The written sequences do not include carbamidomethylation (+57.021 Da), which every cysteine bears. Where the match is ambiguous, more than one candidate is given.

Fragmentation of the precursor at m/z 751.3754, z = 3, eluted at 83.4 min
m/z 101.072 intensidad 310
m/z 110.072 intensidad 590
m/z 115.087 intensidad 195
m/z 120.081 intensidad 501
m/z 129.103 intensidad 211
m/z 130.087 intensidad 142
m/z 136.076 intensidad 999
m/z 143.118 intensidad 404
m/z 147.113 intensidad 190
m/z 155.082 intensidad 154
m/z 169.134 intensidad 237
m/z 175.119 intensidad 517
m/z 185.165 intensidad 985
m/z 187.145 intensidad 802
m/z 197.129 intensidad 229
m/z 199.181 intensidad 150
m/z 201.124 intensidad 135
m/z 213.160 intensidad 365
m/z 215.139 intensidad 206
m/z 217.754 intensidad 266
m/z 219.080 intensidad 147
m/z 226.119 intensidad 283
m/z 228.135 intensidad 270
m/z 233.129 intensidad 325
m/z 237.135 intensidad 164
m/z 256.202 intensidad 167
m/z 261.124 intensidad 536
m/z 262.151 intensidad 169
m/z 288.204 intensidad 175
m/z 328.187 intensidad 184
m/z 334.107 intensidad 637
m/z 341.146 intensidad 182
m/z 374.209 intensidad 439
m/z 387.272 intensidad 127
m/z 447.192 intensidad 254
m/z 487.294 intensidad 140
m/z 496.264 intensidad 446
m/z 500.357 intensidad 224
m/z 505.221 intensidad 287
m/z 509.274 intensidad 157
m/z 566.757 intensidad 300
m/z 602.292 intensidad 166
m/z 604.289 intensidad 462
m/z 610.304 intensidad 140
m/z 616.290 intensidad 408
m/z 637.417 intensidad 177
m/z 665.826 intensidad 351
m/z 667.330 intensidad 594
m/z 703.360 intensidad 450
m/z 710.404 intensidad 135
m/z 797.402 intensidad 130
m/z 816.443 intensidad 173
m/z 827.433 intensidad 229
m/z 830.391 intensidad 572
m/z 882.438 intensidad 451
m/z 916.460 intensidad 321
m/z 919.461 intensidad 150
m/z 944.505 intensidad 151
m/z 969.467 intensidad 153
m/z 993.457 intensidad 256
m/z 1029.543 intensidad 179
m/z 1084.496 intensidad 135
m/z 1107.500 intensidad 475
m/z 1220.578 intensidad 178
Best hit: VLDAM(+15.99)LPYLINYYGNPHSR
Confidence: confident
Modified residues: oxidation on M5
Molecular formula: C103H154N26O29S
Cleavages seen: 13 of 18
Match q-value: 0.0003
Source protein: Cysteine desulfurase (NFS1, Q9Y697)
Species: Homo sapiens
Observed mass: 2251.104 Da
Peaks accounted for: y1 (175.119), y2 (262.151), y4 (496.264), y5 (610.304), y6 (667.330), y7 (830.391), y8 (993.457), y9 (1107.500), y10 (1220.578), y13++ (797.402), b2 (213.160), b3 (328.187), b8 (919.461), a2 (185.165), int(DAM(+15.99)) (334.107), int(LPY) (374.209), int(LDAM(+15.99)) (447.192), int(LPYL) (487.294), imm H (110.072), imm Y (136.076)

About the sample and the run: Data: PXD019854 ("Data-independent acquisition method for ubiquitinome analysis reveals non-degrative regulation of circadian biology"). Organism: Homo sapiens. Conditions of this sample: strain: U2OS; material: cells; treatment: MG132 (proteasome inhibitor); dose: 10 µM; time: 4 h; medium: DMEM with 10% fetal bovine serum; extract: diGly (K-ε-GG) antibody enrichment; fraction: pool P2. Protein cleavage by trypsin. Data were collected with HCD fragmentation on Q Exactive.